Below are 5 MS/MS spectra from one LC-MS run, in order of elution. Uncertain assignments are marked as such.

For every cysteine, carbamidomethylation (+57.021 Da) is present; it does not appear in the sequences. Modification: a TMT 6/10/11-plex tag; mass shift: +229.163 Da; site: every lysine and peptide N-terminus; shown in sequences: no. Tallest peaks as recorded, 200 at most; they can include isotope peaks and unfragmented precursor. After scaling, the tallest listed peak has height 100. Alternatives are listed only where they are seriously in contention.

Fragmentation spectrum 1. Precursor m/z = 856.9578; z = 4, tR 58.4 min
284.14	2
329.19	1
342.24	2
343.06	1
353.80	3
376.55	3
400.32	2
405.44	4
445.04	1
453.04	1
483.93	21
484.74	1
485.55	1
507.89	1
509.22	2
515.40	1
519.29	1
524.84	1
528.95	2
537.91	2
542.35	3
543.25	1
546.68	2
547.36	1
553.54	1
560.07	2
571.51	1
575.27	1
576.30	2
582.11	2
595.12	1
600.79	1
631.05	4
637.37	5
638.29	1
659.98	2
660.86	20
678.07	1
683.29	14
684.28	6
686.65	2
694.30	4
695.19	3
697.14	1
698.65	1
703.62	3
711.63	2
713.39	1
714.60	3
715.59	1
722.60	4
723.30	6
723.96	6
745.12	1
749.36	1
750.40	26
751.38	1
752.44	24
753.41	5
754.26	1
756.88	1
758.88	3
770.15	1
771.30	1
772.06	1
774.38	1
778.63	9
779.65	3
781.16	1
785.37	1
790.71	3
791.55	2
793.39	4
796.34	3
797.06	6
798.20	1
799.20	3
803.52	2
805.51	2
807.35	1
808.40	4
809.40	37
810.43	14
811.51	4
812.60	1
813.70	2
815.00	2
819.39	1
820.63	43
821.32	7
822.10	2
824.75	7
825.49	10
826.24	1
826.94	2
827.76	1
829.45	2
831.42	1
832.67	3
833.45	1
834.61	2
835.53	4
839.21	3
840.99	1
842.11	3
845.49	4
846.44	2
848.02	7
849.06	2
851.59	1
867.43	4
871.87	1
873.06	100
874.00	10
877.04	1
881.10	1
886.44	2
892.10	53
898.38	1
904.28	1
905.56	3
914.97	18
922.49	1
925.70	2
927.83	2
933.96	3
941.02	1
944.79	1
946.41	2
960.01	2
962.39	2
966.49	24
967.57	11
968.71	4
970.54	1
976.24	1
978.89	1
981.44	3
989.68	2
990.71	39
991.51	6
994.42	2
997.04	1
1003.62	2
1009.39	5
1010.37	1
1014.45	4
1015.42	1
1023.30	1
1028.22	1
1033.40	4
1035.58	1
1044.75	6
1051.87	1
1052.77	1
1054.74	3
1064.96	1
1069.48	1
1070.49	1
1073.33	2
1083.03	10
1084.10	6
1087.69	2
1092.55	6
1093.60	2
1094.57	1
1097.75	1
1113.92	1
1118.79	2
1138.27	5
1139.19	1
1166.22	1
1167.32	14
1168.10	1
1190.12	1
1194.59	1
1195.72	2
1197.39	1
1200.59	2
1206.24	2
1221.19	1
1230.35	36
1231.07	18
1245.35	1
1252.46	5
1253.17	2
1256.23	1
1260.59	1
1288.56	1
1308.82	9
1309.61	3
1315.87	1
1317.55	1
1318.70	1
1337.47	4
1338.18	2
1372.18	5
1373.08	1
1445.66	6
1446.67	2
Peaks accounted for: 683.29 = y7; 796.34 = y8 +L; 966.49 = y10 +P(ox)G; 483.93 = y10²⁺; 848.02 = y16²⁺; 933.96 = y18²⁺ +GD; 990.71 = y19²⁺ +P(ox); 660.86 = y19³⁺; 1054.74 = y20²⁺ +Q; 1083.03 = y21²⁺ +G; 1167.32 = y23²⁺ +PA; 778.63 = y23³⁺; 1308.82 = y26²⁺ +P(ox)P(ox)G; 873.06 = y26³⁺; 892.10 = y27³⁺ +G; 542.35 = b4; 752.44 = b6 +PI; 809.40 = b7 +G; 1092.55 = b10 +P(ox)P(ox)G; 1445.66 = b14; 808.40 = b16²⁺ +P(ox)G; 1044.75 = b18²⁺ +DK; 1230.35 = b23²⁺; 543.25 = b4 iso1; 684.28 = y7 iso1; 753.41 = b6 iso1; 810.43 = b7 iso1; 967.57 = y10 iso1; 1093.60 = b10 iso1; 1446.67 = b14 iso1
Likeliest peptide: GPTGPIGP(ox)P(ox)GPAGQP(ox)GDKGEGGAP(ox)GLP(ox)GIAGPR (favoured)

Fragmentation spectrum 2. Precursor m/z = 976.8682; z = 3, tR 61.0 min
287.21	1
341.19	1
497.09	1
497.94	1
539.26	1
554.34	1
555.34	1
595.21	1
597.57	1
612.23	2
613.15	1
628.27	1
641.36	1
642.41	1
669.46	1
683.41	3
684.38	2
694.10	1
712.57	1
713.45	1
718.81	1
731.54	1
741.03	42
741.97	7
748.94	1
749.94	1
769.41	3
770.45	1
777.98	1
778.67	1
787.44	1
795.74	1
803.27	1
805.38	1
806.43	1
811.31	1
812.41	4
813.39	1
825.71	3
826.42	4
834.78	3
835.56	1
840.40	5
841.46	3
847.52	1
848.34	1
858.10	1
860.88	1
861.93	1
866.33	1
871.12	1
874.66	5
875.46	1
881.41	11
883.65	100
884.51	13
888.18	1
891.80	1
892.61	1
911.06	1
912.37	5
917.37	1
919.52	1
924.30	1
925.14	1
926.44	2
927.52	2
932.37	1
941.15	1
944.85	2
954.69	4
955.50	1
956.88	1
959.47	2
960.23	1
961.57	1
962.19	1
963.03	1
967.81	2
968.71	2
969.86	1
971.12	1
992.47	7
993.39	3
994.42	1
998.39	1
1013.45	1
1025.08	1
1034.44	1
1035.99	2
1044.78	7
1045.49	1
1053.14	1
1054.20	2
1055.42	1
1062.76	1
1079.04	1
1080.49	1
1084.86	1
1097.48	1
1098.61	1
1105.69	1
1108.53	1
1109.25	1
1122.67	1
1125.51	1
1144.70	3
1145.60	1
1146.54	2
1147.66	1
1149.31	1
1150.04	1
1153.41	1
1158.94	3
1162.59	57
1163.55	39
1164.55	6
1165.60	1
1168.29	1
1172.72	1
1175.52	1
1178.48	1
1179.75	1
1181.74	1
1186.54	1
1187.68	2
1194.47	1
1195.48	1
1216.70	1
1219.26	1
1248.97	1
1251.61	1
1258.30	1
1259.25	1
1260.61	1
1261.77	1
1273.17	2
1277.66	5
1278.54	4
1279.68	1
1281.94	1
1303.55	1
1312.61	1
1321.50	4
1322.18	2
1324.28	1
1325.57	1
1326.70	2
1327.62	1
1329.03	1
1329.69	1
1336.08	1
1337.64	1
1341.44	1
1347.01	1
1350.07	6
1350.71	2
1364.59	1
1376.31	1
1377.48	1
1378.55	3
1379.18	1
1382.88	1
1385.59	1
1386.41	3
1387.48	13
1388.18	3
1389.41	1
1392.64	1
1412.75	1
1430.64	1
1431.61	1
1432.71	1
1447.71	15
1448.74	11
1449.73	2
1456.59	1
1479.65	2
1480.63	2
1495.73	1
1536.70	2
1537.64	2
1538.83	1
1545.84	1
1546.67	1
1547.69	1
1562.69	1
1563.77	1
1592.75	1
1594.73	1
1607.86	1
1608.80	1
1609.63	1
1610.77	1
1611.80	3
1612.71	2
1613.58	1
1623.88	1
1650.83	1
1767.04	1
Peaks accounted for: 612.23 = y6; 1162.59 = y12; 881.41 = y26³⁺; 769.41 = b7; 840.40 = b8 +A; 883.65 = b15²⁺; 912.37 = b16²⁺ +G; 1187.68 = b22²⁺; 1035.99 = y19-H2O²⁺; 1350.71 = b11-NH3; 812.41 = a8; 613.15 = y6 iso1; 770.45 = b7 iso1; 1163.55 = y12 iso1
Likeliest peptide: GPP(ox)GSAGAP(ox)GKDGLNGLP(ox)GPIGP(ox)P(ox)GPR (uncertain); alternatively GPP(ox)GSAGAP(ox)GKDGLNGLP(ox)GPIGPP(ox)GP(ox)R (outside chance)

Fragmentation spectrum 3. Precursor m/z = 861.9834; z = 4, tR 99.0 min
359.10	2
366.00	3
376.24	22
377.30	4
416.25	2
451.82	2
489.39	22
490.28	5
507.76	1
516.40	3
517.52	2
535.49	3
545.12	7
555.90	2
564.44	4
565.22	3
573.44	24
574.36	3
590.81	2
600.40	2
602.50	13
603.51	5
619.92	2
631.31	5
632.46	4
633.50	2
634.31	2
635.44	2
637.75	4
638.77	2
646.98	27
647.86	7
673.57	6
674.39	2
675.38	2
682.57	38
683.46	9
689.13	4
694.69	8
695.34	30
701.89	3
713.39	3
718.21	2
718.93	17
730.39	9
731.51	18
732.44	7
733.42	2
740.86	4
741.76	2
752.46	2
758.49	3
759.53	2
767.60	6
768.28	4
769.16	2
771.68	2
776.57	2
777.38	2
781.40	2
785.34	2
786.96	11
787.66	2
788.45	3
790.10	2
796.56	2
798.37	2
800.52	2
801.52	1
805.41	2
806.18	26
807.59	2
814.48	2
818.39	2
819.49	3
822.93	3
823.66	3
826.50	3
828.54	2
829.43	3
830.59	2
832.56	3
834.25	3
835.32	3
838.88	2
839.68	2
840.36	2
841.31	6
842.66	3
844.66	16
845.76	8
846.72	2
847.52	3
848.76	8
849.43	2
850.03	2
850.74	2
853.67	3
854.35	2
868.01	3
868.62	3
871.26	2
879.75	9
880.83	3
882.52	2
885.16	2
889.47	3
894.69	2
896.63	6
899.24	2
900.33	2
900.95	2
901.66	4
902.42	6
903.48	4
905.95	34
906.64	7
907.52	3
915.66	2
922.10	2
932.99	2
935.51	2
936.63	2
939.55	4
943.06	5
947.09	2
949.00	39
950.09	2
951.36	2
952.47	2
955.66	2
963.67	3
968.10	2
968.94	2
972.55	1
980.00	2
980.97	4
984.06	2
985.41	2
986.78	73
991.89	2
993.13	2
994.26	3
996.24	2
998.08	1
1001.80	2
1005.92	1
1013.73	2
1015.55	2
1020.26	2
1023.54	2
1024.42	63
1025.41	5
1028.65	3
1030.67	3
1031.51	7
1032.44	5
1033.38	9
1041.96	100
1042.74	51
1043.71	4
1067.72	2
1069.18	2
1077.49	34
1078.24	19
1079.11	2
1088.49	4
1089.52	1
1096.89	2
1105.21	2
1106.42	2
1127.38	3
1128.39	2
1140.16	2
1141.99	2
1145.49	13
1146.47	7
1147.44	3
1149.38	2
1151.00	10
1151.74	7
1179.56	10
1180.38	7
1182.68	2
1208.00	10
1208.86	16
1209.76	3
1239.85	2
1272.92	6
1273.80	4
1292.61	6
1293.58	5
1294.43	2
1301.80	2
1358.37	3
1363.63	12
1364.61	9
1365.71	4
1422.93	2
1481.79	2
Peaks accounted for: 376.24 = y1 +K; 489.39 = y2 +L; 602.50 = y3 +L; 731.51 = y4 +E; 901.66 = y6 +GL; 1030.67 = y7 +E; 879.75 = y11²⁺; 993.13 = y13²⁺ +NI; 1041.96 = y14²⁺ +P; 1077.49 = y15²⁺ +A; 1151.00 = y16²⁺ +F; 1179.56 = y17²⁺ +G; 848.76 = y19³⁺ +EG; 905.95 = y21³⁺ +GD; 631.31 = b4; 730.39 = b5 +V; 902.42 = b7 +GD; 1031.51 = b8 +E; 1088.49 = b9 +G; 1145.49 = b10 +G; 573.44 = b10²⁺; 1292.61 = b11 +F; 646.98 = b11²⁺; 1363.63 = b12 +A; 682.57 = b12²⁺; 844.66 = y5 or b15²⁺; 1208.00 = y18²⁺ or b19²⁺; 377.30 = y1 iso1; 490.28 = y2 iso1; 603.51 = y3 iso1; 732.44 = y4 iso1; 903.48 = b7 iso1; 1032.44 = b8 iso1; 1089.52 = b9 iso1; 1146.47 = b10 iso1; 1293.58 = b11 iso1; 1364.61 = b12 iso1
Likeliest peptide: DATNVGDEGGFAPNILE(me)NKEGLELLK (uncertain); alternatively DATNVGDEGGFAPNILENKE(me)GLELLK (outside chance)

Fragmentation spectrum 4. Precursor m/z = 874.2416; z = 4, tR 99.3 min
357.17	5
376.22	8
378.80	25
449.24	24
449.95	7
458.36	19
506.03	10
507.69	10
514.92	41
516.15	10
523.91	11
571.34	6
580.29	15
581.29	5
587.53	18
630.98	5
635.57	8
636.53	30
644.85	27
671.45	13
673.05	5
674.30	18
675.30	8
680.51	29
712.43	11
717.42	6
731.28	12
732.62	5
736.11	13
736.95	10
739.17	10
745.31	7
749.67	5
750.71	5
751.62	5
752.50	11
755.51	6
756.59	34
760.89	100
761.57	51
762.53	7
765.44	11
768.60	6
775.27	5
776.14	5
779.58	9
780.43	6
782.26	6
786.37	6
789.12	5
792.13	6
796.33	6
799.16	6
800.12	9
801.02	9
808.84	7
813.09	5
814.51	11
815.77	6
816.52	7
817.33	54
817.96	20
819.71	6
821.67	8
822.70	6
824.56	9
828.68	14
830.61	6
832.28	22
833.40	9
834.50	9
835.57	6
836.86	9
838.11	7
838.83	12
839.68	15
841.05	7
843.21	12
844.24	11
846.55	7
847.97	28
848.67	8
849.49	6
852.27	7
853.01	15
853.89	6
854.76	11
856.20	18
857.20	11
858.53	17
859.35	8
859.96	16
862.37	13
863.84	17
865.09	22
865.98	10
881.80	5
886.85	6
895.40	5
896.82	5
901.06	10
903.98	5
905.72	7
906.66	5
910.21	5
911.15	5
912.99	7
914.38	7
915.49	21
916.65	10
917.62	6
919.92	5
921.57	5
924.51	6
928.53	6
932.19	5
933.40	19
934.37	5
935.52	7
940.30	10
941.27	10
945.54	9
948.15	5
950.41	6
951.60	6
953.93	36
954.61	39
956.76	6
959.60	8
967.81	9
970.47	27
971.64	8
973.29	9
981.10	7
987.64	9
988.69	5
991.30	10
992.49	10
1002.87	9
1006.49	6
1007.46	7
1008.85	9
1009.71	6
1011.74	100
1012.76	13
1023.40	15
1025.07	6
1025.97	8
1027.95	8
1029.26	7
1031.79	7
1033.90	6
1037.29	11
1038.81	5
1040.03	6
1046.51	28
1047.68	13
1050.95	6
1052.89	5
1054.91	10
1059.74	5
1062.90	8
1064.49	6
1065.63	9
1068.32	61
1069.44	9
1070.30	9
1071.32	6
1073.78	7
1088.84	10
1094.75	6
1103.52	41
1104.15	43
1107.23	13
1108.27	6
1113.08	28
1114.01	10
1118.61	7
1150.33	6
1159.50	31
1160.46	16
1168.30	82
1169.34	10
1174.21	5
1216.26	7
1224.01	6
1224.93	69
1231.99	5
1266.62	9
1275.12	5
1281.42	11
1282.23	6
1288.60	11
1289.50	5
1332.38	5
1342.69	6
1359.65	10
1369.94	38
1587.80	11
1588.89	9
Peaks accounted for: 756.59 = y4; 760.89 = y11²⁺; 953.93 = y14²⁺ +CIL; 1011.74 = y15²⁺ +D; 1068.32 = y16²⁺ +L; 1103.52 = y17²⁺ +A; 1168.30 = y18²⁺ +E; 1224.93 = y19²⁺ +L; 1281.42 = y20²⁺ +L; 674.30 = b5; 731.28 = b6 +G; 832.28 = b7 +T; 933.40 = b8 +T; 1046.51 = b9 +L; 1159.50 = b10 +L; 1288.60 = b11 +E; 1359.65 = b12 +A; 987.64 = b17²⁺; 1369.94 = b24²⁺; 712.43 = y10²⁺ or y16³⁺; 1587.80 = b14 or b26-H2O²⁺; 675.30 = b5 iso1; 833.40 = b7 iso1; 934.37 = b8 iso1; 1047.68 = b9 iso1; 1160.46 = b10 iso1; 1289.50 = b11 iso1
Likeliest peptide: DGNASGTTLLEALDCILPPTRPTDKPLR(me) (favoured); alternatively DGNASGTTLLEALDCILPPTRPTD(me)KPLR (outside chance)

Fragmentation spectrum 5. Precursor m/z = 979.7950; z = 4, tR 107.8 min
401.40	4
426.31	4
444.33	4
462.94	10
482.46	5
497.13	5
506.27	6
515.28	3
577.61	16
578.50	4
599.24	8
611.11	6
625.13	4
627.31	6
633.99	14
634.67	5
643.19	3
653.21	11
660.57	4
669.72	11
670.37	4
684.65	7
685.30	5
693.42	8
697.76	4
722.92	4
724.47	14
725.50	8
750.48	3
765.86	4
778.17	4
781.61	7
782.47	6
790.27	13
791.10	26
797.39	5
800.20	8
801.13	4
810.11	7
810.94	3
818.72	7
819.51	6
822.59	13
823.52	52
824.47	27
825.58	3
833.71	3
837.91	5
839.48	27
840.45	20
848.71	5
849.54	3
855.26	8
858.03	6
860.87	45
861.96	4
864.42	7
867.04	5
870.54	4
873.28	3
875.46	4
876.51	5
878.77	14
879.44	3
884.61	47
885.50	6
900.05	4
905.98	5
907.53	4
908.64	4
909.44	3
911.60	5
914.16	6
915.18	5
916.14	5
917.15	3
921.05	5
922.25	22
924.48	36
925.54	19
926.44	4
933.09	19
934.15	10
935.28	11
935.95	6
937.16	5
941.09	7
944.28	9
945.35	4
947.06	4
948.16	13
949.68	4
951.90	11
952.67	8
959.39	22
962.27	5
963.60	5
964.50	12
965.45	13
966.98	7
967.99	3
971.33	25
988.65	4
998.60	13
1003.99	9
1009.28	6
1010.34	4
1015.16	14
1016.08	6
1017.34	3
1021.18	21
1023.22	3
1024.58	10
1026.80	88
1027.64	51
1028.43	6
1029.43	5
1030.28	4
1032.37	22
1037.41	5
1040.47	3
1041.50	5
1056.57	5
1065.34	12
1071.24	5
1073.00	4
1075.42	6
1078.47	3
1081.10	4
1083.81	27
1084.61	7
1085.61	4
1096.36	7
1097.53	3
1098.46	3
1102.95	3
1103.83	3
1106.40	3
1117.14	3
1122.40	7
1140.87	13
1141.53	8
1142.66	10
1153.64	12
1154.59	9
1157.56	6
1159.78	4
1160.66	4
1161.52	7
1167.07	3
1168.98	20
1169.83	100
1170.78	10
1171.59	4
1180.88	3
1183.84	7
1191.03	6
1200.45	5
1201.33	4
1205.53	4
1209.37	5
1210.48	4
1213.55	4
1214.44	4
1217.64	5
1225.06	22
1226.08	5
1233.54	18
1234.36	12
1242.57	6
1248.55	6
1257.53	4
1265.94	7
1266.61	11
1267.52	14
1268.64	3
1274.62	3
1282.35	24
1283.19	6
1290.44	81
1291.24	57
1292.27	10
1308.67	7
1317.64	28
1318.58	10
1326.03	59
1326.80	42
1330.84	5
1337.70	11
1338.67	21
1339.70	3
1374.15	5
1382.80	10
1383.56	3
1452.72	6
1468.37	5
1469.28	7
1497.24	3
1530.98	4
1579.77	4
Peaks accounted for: 627.31 = y5; 839.48 = y7 +PD; 1026.80 = y16²⁺; 1083.81 = y17²⁺ +N; 1140.87 = y18²⁺ +N; 1168.98 = y19²⁺ +G; 1233.54 = y20²⁺ +Q; 1290.44 = y21²⁺ +N; 860.87 = y21³⁺; 1326.03 = y22²⁺ +A; 884.61 = y22³⁺; 506.27 = b2 +YL; 653.21 = b3 +F; 823.52 = b5 +AV; 924.48 = b6 +T; 1153.64 = b9 +GN(deam)G; 1337.70 = b11 +LA; 1579.77 = b13 +NQ; 933.09 = b16²⁺ +GNN; 724.47 = b4 or y6-H2O; 822.59 = y20³⁺ or y7-NH3; 1266.61 = b10 or b22²⁺; 824.47 = b5 iso1; 925.54 = b6 iso1; 1154.59 = b9 iso1
Likeliest peptide: YLFAVTGN(deam)GLANQGNNPEVQVDTSKPDILILR (probable)

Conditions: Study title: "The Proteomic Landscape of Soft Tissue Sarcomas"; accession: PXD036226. Species of origin: Homo sapiens. Conditions of this sample: material: formalin-fixed paraffin-embedded tumour tissue; clinical group: soft tissue sarcoma; mixed: 10 sarcoma patient samples plus pooled reference; fraction: high-pH fraction 04. The digesting enzyme was trypsin. The mass spectrometer used was Orbitrap Fusion Lumos, with CID as the fragmentation method. Fragment masses are of low resolution, good to about 0.5 m/z.